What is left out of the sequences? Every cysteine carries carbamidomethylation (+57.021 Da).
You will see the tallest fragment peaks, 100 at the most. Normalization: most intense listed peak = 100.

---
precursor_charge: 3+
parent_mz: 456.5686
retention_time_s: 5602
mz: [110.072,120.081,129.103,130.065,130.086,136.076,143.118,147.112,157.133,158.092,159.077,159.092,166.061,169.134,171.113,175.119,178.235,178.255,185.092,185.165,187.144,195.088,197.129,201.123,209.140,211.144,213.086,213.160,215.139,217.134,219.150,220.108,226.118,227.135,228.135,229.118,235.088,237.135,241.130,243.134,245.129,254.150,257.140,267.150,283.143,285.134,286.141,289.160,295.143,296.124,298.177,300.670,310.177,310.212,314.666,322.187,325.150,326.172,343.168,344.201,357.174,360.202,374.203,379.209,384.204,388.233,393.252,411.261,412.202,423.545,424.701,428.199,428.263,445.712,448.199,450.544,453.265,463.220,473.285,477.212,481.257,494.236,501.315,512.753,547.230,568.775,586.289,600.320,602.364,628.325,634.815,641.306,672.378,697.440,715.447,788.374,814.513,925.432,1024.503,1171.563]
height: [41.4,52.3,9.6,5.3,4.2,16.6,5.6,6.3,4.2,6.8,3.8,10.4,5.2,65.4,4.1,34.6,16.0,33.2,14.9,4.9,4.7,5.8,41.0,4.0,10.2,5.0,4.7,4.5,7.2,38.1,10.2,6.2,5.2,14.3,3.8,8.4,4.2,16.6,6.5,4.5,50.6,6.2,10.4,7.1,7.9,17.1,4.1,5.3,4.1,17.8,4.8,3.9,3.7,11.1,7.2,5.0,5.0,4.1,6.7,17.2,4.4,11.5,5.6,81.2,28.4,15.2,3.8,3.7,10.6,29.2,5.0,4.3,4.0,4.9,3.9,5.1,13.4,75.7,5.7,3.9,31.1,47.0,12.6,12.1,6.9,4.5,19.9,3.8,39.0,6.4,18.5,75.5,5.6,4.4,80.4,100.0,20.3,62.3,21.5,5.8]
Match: VPFVHFFDGFR
ID confidence: confident
Modifications: none
Precursor error: +1.3 ppm
Intensity explained: 63%
Bond coverage: 10 of 10
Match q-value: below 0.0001
Neutral mass: 1366.684 Da
Order not shown by the fragments: none
Matched peaks: 110.072 H immonium | 120.081 F immonium | 158.092 y1-NH3 | 169.134 a2 | 175.119 y1 | 197.129 b2 | 209.140 VH-CO internal | 217.134 PF-CO internal | 237.135 VH internal | 245.129 PF internal | 257.140 HF-CO internal | 267.150 FF-CO internal | 285.134 HF internal | 295.143 FF internal | 322.187 y2 | 344.201 b3 | 379.209 y3 | 384.204 FVH internal | 423.545 y10(3+) | 463.220 y7(2+) | 477.212 y4-NH3 | 481.257 PFVH internal | 494.236 y4 | 512.753 y8(2+) | 547.230 HFFD internal | 586.289 y9(2+) | 628.325 PFVHF internal | 634.815 y10(2+) | 641.306 y5 | 788.374 y6 | 925.432 y7 | 1024.503 y8 | 1171.563 y9

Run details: This one is from Moorella thermoacetica ATCC 39073. Sample details: strain: ATCC 39073. Digestion protease: trypsin. MS/MS on Orbitrap Fusion Lumos, fragmentation by HCD.